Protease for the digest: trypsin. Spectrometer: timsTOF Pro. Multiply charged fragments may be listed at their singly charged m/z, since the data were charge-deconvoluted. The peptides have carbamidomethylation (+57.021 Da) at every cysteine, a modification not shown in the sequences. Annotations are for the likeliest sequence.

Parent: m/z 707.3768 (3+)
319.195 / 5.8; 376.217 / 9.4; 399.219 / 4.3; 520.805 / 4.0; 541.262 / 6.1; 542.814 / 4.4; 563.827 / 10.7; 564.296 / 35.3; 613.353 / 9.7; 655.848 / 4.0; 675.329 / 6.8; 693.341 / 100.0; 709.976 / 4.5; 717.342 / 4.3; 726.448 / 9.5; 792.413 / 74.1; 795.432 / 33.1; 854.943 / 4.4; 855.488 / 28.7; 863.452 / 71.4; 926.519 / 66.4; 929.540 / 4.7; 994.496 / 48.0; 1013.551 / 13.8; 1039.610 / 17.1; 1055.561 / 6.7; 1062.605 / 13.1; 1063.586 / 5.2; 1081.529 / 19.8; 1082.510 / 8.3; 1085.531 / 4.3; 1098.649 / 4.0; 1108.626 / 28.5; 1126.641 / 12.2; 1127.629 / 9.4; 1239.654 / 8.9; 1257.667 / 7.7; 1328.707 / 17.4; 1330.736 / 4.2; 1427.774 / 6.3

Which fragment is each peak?
319.195 (y3); 376.217 (y4); 564.296 (y6); 693.341 (y7); 792.413 (y8); 863.452 (y9); 994.496 (y10); 1081.529 (y11); 541.262 (y11 2+); 613.353 (b5); 726.448 (b6); 855.488 (b7); 926.519 (b8); 1039.610 (b9); 1126.641 (b10); 563.827 (b10 2+); 1257.667 (b11); 1328.707 (b12); 1427.774 (b13); 675.329 (y7-H2O); 1108.626 (b10-H2O); 1239.654 (b11-H2O); 655.848 (b12-H2O 2+)

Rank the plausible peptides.
KELLELEALSMAVESTGTAK
Estimated probability: 0.99

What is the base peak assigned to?
m/z 693.341 is y7: the last 7 residues (ESTGTAK), charge 1+.

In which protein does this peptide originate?
Major vault protein (MVP, Q14764), residues 704 to 723.